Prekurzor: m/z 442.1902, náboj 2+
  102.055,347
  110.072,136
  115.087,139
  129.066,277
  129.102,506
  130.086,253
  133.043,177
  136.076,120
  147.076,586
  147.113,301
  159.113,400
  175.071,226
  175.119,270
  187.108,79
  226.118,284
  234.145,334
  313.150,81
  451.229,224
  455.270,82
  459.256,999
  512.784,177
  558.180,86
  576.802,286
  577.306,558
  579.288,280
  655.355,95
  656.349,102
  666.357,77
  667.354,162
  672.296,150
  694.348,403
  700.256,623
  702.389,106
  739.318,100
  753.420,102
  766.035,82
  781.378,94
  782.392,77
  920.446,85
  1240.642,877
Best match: SGC[+57.0215]QFER (prob. 90%)
Precursor mass error: +0.5 ppm
Bonds covered: 4 of 6
Protein's organism: Drosophila melanogaster
Neutral mass: 882.366 Da
Peak assignments: 102.055 = imm E, 133.043 = imm C(cam), 175.119 = y1+, 451.229 = y3+, 579.288 = y4+, 739.318 = y5+

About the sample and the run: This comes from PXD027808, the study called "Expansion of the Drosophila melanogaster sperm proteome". The origin of the sample is Drosophila melanogaster. The sample: strain: w1118; material: sperm from seminal vesicles; time: 7 days old; medium: cornmeal medium. The peptides result from digestion with trypsin. Mass spectrometer: Q Exactive.